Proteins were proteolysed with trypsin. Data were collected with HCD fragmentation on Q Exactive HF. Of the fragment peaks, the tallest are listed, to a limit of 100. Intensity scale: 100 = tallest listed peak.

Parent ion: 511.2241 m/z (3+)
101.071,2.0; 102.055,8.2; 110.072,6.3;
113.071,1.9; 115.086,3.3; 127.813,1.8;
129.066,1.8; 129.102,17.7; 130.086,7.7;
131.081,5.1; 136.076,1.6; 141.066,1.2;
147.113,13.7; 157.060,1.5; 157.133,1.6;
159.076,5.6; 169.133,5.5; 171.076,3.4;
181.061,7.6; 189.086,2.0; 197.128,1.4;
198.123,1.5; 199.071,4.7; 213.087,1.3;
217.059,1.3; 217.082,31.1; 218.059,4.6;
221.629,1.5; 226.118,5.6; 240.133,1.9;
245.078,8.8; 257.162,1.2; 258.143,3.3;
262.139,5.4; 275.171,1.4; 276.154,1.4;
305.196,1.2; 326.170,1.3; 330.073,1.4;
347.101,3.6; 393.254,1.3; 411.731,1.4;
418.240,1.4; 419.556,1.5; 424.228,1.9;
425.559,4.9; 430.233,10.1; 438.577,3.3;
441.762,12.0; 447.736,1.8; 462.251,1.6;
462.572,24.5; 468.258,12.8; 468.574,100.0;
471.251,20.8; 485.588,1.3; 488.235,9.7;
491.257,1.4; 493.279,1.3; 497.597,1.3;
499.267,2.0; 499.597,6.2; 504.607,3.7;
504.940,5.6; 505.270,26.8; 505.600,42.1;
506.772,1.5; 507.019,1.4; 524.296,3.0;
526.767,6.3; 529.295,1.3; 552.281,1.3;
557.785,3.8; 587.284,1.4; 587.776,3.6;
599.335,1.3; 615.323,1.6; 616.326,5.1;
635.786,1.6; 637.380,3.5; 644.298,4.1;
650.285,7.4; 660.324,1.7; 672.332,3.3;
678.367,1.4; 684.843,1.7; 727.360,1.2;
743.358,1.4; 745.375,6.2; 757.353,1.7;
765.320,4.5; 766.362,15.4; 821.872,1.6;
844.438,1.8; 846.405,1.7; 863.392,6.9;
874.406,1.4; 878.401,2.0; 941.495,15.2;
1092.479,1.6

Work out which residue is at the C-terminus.
The residue is lysine (K).

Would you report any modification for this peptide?
Nope.

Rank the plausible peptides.
DENCEPVEKPEDK
Confidence: 0.99

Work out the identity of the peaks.
- immonium E, 102.055
- y1-H2O, 129.102
- y1-NH3, 130.086
- y1, 147.113
- a2, 217.082
- b2, 245.078
- y2, 262.139
- int(EPV), 326.170
- int(ENC), 347.101
- y8-H2O^2+, 462.251
- y8^2+, 471.251
- y4, 488.235
- y9-H2O^2+, 526.767
- y10^2+, 587.284
- y5, 616.326
- y11-NH3^2+, 635.786
- y11^2+, 644.298
- y6-H2O, 727.360
- y6, 745.375
- y7, 844.438
- y8, 941.495

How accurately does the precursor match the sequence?
Calculation gives m/z 511.2242, hence an error of -0.2 ppm.

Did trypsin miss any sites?
No, none.

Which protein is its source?
Protein FAM114A2 (Fam114a2, Q8VE88), residues 21 to 33.